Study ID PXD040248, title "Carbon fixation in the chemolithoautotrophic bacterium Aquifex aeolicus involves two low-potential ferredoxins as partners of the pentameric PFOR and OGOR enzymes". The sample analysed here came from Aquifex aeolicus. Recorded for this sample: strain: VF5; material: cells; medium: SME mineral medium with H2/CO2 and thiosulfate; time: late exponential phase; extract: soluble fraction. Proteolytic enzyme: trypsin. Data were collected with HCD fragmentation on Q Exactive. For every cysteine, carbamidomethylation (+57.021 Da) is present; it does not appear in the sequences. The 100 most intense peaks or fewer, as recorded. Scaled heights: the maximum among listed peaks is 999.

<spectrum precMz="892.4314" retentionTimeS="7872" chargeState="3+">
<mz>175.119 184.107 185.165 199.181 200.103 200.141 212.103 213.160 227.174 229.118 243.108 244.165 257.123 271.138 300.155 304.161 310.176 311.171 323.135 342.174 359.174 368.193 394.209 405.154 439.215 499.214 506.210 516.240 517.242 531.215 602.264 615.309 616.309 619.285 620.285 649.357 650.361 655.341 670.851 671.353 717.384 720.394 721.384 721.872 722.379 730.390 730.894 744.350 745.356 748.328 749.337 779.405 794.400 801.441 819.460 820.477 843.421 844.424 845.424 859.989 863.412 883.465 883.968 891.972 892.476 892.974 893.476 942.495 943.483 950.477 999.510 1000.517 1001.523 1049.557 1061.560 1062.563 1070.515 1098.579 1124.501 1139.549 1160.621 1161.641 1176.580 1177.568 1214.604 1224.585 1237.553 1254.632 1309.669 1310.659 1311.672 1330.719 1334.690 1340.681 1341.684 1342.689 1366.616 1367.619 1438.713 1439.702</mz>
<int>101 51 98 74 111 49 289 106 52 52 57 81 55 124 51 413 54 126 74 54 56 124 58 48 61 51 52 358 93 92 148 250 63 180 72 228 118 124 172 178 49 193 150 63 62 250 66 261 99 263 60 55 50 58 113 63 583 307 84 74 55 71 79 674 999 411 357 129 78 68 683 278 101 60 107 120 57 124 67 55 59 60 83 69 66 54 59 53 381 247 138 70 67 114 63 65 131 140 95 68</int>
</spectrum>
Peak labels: y1 175.12, y2 304.16, y4 516.24, y5 615.31, y6 744.35, y7 843.42, y8 942.50, y9 999.51, y10 1098.58, y12 1309.67, y12^2 655.34, y13 1438.71, b2 200.10, b3 271.14, b4 342.17, b6 619.29, b8 863.41, b11 1237.55, b12 1366.62, y4-NH3 499.21, b6-NH3 602.26, PN-CO internal 184.11, PN internal 212.10, VE internal 229.12, AAN internal 257.12, PNV internal 311.17, PNVG internal 368.19, PFCTIE internal 748.33, y4 13C 517.24, y5 13C 616.31, b6 13C 620.29, y6 13C 745.36, PFCTIE internal 13C 749.34, y7 13C 844.42, y7 13C2 845.42, y9 13C 1000.52, y9 13C2 1001.52, b12 13C 1367.62
Putative IDs:
1. AQAANYPFCTIEPNVGVVEVPDER (confidence 0.99)
Formula: C117H179N31O39S
Precursor error: +1.0 ppm
Matched intensity: 47%
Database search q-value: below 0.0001
Organism: Aquifex aeolicus
Measured neutral mass: 2674.272 Da